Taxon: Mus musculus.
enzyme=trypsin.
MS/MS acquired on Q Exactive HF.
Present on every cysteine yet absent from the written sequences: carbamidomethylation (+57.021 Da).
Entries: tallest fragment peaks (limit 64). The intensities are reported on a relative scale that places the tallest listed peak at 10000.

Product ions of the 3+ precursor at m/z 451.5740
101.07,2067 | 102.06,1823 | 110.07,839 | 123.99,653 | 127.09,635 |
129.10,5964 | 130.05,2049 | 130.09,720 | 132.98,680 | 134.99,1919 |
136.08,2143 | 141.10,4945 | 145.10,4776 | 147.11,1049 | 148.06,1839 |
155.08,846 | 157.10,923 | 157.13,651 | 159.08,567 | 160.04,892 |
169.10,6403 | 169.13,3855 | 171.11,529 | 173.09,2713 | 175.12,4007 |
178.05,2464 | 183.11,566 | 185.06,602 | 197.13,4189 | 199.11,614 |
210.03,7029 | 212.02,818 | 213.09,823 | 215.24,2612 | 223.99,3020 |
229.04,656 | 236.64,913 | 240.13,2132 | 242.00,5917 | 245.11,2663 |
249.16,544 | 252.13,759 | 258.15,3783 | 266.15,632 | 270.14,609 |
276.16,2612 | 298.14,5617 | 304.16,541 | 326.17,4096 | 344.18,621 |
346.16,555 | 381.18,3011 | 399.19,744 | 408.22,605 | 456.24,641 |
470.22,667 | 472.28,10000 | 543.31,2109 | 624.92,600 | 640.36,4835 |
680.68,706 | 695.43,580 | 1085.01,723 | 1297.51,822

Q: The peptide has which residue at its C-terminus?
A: Lysine, i.e. K.

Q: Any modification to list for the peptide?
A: No modification to report.

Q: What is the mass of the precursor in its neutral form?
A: M = (m/z − 1.00728) × 3 = 1351.700 Da.

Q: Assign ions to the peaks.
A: {"102.06": "imm E", "129.10": "y1-H2O", "130.09": "y1-NH3", "145.10": "a2", "147.11": "y1", "155.08": "b2-H2O", "173.09": "b2", "236.64": "y4++", "240.13": "APA internal", "252.13": "b3-H2O", "258.15": "y2-H2O", "266.15": "PAP internal", "270.14": "b3", "276.16": "y2", "298.14": "PAE internal", "326.17": "PVE internal", "399.19": "PAET internal", "470.22": "b5", "472.28": "y4", "543.31": "y5", "640.36": "y6"}

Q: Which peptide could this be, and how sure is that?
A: TAPAETAAPAPVEK (prob. 0.99)